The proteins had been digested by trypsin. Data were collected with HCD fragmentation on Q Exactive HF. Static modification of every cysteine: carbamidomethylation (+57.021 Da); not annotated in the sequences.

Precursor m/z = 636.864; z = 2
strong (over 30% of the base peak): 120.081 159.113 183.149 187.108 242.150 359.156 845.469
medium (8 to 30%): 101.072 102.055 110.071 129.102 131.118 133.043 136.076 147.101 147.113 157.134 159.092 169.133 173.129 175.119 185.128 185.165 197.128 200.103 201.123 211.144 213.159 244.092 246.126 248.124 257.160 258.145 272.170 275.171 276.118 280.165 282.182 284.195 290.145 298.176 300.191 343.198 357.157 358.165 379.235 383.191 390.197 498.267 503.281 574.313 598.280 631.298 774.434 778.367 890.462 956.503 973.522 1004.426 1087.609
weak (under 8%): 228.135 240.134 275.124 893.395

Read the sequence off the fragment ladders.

Neutral mass 1271.713 Da (precursor m/z 636.864, 2+).

From a start of water plus a proton (19.018), the y ions read from the C-terminal end:
y1 147.113: +128.095 = K
y2 275.171: +128.058 = Q
y3 390.197: +115.026 = D
y4 503.281: +113.084 = L/I
y5 574.313: +71.032 = A
y7 774.434: +200.121 = a mass that would fit L/I + S, or T + V
y8 845.469: +71.035 = A
y9 973.522: +128.053 = Q
MH+ exceeds the last y ion by 299.20, corresponding to an open gap

In the b series, reading runs from the N-terminus and begins at a proton (1.007):
b2 187.108: +186.101 = a mass that would fit S + V
b3 300.191: +113.083 = L/I

Reading, N- to C-terminus: (186.101 Da)LQA(200.121 Da)ALDQK (unresolved stretches are given as masses). L is written for L/I.

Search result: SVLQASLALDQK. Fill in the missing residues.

186.101 Da is SV, whose residues add up to 186.100.
200.121 Da is SL, whose residues add up to 200.116.
The whole peptide comes to 1271.709 Da, against 1271.713 measured.

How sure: 99%
Fragment annotation: 101.072: immonium Q, 129.102: y1-H2O, 147.113: y1, 159.113: a2, 187.108: b2, 257.160: y2-H2O, 258.145: y2-NH3, 275.171: y2, 282.182: b3-H2O, 300.191: b3, 343.198: int(ASLA), 390.197: y3, 503.281: y4, 574.313: y5, 774.434: y7, 845.469: y8, 956.503: y9-NH3, 973.522: y9